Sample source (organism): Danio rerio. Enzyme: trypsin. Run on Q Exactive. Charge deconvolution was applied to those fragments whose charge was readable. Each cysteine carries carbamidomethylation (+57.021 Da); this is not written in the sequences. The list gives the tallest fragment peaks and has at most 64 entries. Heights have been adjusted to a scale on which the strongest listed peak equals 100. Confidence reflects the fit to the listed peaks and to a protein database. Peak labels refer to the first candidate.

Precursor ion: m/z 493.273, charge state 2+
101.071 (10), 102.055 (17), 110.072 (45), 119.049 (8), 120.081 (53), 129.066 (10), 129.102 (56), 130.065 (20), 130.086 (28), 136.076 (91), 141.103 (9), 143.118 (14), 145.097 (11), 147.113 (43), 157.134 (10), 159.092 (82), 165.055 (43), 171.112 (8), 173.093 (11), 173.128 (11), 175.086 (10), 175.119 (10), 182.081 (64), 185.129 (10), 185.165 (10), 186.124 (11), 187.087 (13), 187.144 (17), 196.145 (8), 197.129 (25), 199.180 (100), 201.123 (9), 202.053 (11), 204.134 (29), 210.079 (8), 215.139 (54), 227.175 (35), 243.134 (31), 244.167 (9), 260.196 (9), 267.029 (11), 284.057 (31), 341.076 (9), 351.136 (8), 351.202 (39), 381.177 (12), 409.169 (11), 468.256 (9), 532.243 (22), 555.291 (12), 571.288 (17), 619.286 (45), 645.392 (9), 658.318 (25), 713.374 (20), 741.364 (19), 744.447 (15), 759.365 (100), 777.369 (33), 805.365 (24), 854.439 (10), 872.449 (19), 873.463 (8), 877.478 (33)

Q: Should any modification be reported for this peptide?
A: Negative.

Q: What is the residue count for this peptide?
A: A total of 9 residues.

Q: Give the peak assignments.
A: 147.113 is y1, 204.134 is y2, 351.202 is y3, 571.288 is y5, 658.318 is y6, 759.365 is y7, 872.449 is y8, 227.175 is b2, 129.102 is y1-H2O, 130.086 is y1-NH3, 186.124 is y2-H2O, 854.439 is y8-H2O, 199.180 is a2, 409.169 is int(TSGY), 120.081 is immonium F, 136.076 is immonium Y

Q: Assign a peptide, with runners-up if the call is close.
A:
  ILTSGYFGK: confident, 99%

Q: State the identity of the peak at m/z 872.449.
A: The peak at m/z 872.449 is y8: the last 8 residues (LTSGYFGK), charge 1+.

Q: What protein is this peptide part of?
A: von Willebrand factor A domain-containing protein 7 isoform X1 (LOC103910192, A0AC58J0L9), residues 238 to 246; the same sequence is also encoded elsewhere (other genes: 1).

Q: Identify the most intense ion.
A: The ion at m/z 759.365 is y7, corresponding to the last 7 residues (TSGYFGK), charge 1+.

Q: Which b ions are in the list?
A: b2.